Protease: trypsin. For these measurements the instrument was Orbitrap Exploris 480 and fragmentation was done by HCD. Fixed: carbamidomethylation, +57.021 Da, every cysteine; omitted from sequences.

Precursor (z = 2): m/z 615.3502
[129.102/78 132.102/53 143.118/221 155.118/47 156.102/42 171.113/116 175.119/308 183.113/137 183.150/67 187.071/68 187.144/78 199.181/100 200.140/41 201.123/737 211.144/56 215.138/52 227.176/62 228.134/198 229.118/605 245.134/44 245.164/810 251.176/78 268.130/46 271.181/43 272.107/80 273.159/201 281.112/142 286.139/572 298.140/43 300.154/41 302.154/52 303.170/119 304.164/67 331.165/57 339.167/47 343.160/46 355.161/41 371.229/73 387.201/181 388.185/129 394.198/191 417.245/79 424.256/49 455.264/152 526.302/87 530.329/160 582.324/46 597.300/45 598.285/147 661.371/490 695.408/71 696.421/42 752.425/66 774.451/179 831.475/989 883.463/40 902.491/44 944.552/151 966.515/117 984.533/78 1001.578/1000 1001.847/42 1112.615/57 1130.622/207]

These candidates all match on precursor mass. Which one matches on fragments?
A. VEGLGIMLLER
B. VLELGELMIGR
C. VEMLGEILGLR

Answer: A
Matched b and y ion counts: 12 for A, 2 for B and 4 for C.

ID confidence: 99%
What each peak is: 175.119 [y1+], 304.164 [y2+], 417.245 [y3+], 530.329 [y4+], 661.371 [y5+], 774.451 [y6+], 831.475 [y7+], 944.552 [y8+], 1001.578 [y9+], 1130.622 [y10+], 229.118 [b2+], 286.139 [b3+], 1112.615 [y10-H2O+], 268.130 [b3-H2O+], 201.123 [a2+], 143.118 [int. GL-CO], 171.113 [int. GL], 187.071 [int. EG], 199.181 [int. LL-CO], 227.176 [int. LL], 228.134 [int. GLG], 245.134 [int. IM], 300.154 [int. EGL], 302.154 [int. GIM]